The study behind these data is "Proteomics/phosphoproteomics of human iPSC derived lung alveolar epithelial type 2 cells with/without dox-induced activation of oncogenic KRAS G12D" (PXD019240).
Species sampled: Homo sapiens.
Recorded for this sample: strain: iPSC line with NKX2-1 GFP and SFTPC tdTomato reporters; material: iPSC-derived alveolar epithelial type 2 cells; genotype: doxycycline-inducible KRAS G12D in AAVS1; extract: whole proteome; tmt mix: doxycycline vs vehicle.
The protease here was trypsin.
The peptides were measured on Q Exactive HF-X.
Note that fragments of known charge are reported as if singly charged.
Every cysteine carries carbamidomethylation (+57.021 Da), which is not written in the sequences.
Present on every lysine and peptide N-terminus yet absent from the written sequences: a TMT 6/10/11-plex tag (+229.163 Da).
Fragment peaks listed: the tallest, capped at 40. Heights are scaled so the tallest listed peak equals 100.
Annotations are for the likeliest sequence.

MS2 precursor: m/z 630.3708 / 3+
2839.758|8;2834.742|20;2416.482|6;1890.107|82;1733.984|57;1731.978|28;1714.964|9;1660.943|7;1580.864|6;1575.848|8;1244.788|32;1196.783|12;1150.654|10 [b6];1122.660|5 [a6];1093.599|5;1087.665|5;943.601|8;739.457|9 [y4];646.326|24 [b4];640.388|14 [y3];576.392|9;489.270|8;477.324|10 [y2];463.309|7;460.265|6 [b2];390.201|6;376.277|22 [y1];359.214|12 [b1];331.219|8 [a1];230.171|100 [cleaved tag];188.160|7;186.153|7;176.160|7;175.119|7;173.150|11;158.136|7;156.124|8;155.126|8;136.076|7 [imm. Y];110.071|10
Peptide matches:
* ETADFKVYTK [confident]
Modifications: only the fixed ones
Molecular formula: C79[13C]12H144N15[15N]3O24
Mass error: -0.5 ppm
Cleavages seen: 7 of 9
Source protein: Filamin-A (FLNA, P21333)
Location: 499-508
Taxon: Homo sapiens
Stretches of unproven order: A3-D4, F5-K6